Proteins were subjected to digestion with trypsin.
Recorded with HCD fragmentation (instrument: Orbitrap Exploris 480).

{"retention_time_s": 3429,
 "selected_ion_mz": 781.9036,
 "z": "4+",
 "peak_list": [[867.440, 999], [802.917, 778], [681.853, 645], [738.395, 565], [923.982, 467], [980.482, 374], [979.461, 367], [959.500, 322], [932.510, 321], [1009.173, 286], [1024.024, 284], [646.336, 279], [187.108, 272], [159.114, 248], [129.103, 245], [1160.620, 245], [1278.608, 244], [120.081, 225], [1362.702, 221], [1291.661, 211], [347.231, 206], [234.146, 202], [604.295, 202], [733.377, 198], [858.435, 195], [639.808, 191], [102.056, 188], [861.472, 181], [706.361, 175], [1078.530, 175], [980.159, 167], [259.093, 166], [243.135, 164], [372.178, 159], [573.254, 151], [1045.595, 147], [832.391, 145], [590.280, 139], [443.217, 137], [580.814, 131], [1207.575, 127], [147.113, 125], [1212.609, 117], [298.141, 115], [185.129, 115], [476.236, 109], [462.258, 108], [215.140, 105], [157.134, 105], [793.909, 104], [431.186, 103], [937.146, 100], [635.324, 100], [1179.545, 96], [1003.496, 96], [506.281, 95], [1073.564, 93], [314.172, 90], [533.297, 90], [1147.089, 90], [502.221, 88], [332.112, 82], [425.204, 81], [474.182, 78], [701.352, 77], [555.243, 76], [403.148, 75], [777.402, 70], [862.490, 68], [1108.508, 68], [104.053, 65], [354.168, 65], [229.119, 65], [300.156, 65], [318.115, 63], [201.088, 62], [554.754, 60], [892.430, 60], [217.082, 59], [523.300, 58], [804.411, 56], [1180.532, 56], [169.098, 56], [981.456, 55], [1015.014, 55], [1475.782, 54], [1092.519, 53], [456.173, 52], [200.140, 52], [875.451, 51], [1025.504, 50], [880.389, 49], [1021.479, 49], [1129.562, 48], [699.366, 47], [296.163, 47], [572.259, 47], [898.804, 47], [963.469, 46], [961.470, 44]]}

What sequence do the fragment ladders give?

Charge 4+ and m/z 781.9036 put the neutral mass of the precursor at 3123.585 Da.

Reading the y ions from the C-terminus, with water plus a proton (19.018) as the start:
y1 147.113: +128.095 = K
y2 234.146: +87.033 = S
y3 347.231: +113.085 = L/I
y4 462.258: +115.027 = D
y5 533.297: +71.039 = A
y7 733.377: +200.080 = possibly A + E, or C + P
y8 861.472: +128.095 = K
y9 932.510: +71.038 = A
y10 1045.595: +113.085 = L/I
y11 1160.620: +115.025 = D
y12 1291.661: +131.041 = M
y13 1362.702: +71.041 = A
y14 1475.782: +113.080 = L/I
Spacing between the final y ion and MH+: 1648.81 = unidentified residues

The b-ion series, read from the N-terminus, with a start of 1.007 (one proton):
b2 187.108: +186.101 = possibly S + V
b ion 502.221: +315.113 = possibly E + W
b ion 573.254: +71.033 = A
b ion 701.352: +128.098 = K
b ion 832.391: +131.039 = M
b ion 979.461: +147.070 = F
b ion 1078.530: +99.069 = V
b ion 1207.575: +129.045 = E
b ion 1278.608: +71.033 = A

Given the precursor mass, the b ion at 1278.608 and the y ion at 1475.782 break bonds that are 371.21 apart: unidentified residues

These steps get as far as {186.101}{315.113}AKMFVEA{371.21}LAMDLAK{200.080}ADLSK, leaving the gaps open. L is written for L/I.

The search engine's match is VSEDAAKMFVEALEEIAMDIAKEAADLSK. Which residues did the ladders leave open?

186.101 Da is VS, whose residues add up to 186.100.
315.113 Da is EDA, whose residues add up to 315.107.
371.21 Da is LEE, whose residues add up to 371.169.
200.080 Da is EA, whose residues add up to 200.080.
Peptide mass: 3123.536 Da (calculated).

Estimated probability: 90%
Labelled peaks: imm E (102.056), imm M (104.053), imm F (120.081), y1-H2O (129.103), y1 (147.113), AL-CO internal (157.134), a2 (159.114), b2-H2O (169.098), AL internal (185.129), b2 (187.108), AK internal (200.140), EA internal (201.088), LE-CO internal (215.140), SE internal (217.082), VE internal (229.119), y2 (234.146), LE internal (243.135), EE internal (259.093), EAL-H2O internal (296.163), b3-H2O (298.141), VEA internal (300.156), EAL internal (314.172), AMD internal (318.115), SED internal (332.112), y3 (347.231), LEE-H2O internal (354.168), LEE internal (372.178), SEDA internal (403.148), EALE internal (443.217), y4 (462.258), b5 (502.221), KMFV internal (506.281), y10^2 (523.300), y5 (533.297), b6-H2O (555.243), b6 (573.254), y11^2 (580.814), b11^2 (604.295), b12^2 (639.808), y12^2 (646.336), y13^2 (681.853), b7 (701.352), y7 (733.377), y14^2 (738.395), y15-H2O^2 (793.909), y15^2 (802.917), b8 (832.391), y16-H2O^2 (858.435), y8 (861.472), y16^2 (867.440), y25^3 (898.804), y17^2 (923.982), y9 (932.510), y26^3 (937.146), y18^2 (959.500), b9 (979.461), y27^3 (980.159), y28^3 (1009.173), y19-H2O^2 (1015.014), y19^2 (1024.024), y10 (1045.595), y20^2 (1073.564), b10 (1078.530), y21^2 (1147.089), y11 (1160.620), b11 (1207.575), y22^2 (1212.609), b12 (1278.608), y12 (1291.661), y13 (1362.702), y14 (1475.782)